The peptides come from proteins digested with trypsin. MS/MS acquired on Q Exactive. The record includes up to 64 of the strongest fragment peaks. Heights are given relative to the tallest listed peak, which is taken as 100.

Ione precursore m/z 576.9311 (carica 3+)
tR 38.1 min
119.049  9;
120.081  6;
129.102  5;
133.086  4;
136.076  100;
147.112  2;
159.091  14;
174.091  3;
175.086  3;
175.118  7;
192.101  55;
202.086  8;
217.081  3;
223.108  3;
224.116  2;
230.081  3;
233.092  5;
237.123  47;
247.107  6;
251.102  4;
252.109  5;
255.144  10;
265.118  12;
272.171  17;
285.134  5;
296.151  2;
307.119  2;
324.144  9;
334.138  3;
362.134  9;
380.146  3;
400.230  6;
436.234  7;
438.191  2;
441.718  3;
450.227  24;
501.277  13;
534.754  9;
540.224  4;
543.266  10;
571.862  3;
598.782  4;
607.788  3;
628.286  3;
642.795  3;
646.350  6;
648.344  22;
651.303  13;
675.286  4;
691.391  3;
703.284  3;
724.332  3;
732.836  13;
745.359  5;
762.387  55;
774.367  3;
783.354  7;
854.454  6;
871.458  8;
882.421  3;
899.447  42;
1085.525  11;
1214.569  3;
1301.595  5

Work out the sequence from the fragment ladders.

Precursor at m/z 576.9311 and 3+, hence neutral mass 1727.771 Da.

From the C-terminus, the y series, with water plus one proton (19.018) as its origin:
y1 175.118: +156.100 = R
y2 272.171: +97.053 = P
y3 400.230: +128.059 = Q
y4 501.277: +101.047 = T
y5 648.344: +147.067 = F
y6 762.387: +114.043 = N
y7 899.447: +137.060 = H
y8 1085.525: +186.078 = W
y9 1214.569: +129.044 = E
y10 1301.595: +87.026 = S
Taking the last y ion from MH+ leaves 427.18 = residues not identified by this step

Sequence with mass gaps: [427.18]SEWHNFTQPR.

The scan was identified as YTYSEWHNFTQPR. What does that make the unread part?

The gap of 427.18 is YTY, calculated 427.174.
Peptide mass: 1727.769 Da (calculated).

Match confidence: high, 99%
What each peak is:
m/z 175.118: y1
m/z 272.171: y2
m/z 400.230: y3
m/z 501.277: y4
m/z 648.344: y5
m/z 762.387: y6
m/z 899.447: y7
m/z 450.227: y7²⁺
m/z 1085.525: y8
m/z 543.266: y8²⁺
m/z 1214.569: y9
m/z 607.788: y9²⁺
m/z 1301.595: y10
m/z 651.303: y10²⁺
m/z 732.836: y11²⁺
m/z 783.354: y12²⁺
m/z 265.118: b2
m/z 255.144: y2-NH3
m/z 745.359: y6-NH3
m/z 882.421: y7-NH3
m/z 441.718: y7-NH3²⁺
m/z 534.754: y8-NH3²⁺
m/z 598.782: y9-H2O²⁺
m/z 642.795: y10-NH3²⁺
m/z 247.107: b2-H2O
m/z 237.123: a2
m/z 217.081: internal-SE
m/z 223.108: internal-YS-CO
m/z 224.116: internal-HN-CO
m/z 233.092: internal-YS-H2O
m/z 251.102: internal-YS
m/z 252.109: internal-HN
m/z 296.151: internal-WH-CO
m/z 324.144: internal-WH
m/z 362.134: internal-YSE-H2O
m/z 380.146: internal-YSE
m/z 438.191: internal-WHN
m/z 120.081: Imm-F
m/z 136.076: Imm-Y
m/z 159.091: Imm-W